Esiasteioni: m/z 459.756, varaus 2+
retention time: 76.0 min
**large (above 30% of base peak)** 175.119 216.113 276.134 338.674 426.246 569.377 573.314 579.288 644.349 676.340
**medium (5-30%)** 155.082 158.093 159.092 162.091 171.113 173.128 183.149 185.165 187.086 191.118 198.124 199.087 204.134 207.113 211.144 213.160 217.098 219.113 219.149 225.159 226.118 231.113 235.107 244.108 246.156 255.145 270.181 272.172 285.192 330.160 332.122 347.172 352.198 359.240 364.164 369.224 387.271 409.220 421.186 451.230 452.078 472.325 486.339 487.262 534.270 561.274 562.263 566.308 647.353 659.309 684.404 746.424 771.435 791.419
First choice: FSDPLIAR
Estimated probability: 0.99
Modifications: none; Elemental formula: C42H67N11O12; Theoretical neutral mass: 917.4971 Da; Intensity explained: 24%; Precursor neutral mass: 917.497 Da; Order not fixed by the main ion series: none
Assignments:
| m/z | ion |
|---|---|
| 569.38 | y5 |
| 175.12 | y1 |
| 207.11 | a2 |
| 771.44 | y7 |
| 359.24 | y3 |
| 472.33 | y4 |
| 285.19 | y5++ |
| 684.40 | y6 |
| 158.09 | y1-NH3 |
| 217.10 | b2-H2O |
| 235.11 | b2 |
| 246.16 | y2 |
| 332.12 | b3-H2O |

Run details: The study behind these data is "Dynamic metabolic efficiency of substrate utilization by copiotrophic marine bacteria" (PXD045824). Organisms in this study: Alteromonas macleodii and Ruegeria pomeroyi DSS-3. Recorded for this sample: strain: DSS-3; material: cells; medium: glucose + acetate. The digesting enzyme was trypsin. MS/MS acquired on Orbitrap Fusion.